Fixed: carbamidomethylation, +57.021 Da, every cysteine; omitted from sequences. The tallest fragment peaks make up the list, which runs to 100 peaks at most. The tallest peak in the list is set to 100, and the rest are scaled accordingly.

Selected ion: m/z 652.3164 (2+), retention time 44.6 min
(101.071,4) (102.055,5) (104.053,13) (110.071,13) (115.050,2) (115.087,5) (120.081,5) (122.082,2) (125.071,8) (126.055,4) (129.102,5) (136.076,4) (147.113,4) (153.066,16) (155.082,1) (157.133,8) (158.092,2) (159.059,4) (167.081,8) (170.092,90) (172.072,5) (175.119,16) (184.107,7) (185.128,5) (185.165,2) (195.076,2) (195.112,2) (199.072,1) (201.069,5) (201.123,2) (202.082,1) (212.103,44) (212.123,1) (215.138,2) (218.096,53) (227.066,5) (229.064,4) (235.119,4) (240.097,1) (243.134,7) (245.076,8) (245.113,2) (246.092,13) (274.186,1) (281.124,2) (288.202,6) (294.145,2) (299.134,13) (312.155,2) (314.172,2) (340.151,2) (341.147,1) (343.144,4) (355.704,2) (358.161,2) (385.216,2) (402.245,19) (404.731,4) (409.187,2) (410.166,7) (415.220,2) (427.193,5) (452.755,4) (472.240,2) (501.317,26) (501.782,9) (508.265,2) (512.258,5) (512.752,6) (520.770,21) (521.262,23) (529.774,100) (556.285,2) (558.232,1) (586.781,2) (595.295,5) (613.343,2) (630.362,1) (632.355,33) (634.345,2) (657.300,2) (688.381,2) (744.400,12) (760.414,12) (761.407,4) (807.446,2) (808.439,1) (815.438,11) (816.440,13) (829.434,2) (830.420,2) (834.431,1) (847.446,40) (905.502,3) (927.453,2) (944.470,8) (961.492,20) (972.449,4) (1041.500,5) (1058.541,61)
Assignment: NMPNSQMVNIR, confident
Modified residues: none
Calculated mass: 1302.6173 Da
Cleavages seen: 10 of 10
From protein: Highly divergent homeobox (HDX, Q7Z353)
Protein's organism: Homo sapiens
Annotated peaks: 175.119 = y(1); 288.202 = y(2); 402.245 = y(3); 501.317 = y(4); 632.355 = y(5); 760.414 = y(6); 847.446 = y(7); 961.492 = y(8); 1058.541 = y(9); 529.774 = y(9)(2+); 595.295 = y(10)(2+); 246.092 = b(2); 343.144 = b(3); 158.092 = y(1)-NH3; 385.216 = y(3)-NH3; 829.434 = y(7)-H2O; 830.420 = y(7)-NH3; 415.220 = y(7)-H2O(2+); 944.470 = y(8)-NH3; 472.240 = y(8)-H2O(2+); 520.770 = y(9)-H2O(2+); 521.262 = y(9)-NH3(2+); 586.781 = y(10)-NH3(2+); 229.064 = b(2)-NH3; 218.096 = a(2); 184.107 = internal PN-CO; 202.082 = internal NS; 212.103 = internal PN; 281.124 = internal PNS-H2O; 299.134 = internal PNS; 427.193 = internal PNSQ; 558.232 = internal PNSQM; 657.300 = internal PNSQMV; 101.071 = immonium Q; 104.053 = immonium M

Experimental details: The sample was sourced from Homo sapiens. Digestion enzyme: trypsin. MS2 fragmentation method: HCD.